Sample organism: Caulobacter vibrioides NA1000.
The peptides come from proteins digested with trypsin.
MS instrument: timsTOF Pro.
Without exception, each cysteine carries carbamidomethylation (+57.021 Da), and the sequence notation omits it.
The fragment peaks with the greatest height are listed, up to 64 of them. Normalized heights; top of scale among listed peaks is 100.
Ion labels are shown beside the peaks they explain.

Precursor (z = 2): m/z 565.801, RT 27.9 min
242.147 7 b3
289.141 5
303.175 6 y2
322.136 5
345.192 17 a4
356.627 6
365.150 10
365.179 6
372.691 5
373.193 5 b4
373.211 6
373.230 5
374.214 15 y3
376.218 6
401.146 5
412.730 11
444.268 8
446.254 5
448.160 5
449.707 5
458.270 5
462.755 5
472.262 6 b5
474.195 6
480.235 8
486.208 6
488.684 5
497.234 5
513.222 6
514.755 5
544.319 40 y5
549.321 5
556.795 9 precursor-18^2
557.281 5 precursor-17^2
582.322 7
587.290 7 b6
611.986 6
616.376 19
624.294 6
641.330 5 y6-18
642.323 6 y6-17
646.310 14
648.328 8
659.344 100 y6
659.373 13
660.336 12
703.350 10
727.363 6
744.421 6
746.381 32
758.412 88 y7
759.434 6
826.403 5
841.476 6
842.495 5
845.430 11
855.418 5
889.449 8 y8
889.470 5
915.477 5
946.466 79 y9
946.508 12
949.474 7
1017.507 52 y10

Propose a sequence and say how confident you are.
IAGMVDGLAQR (99%)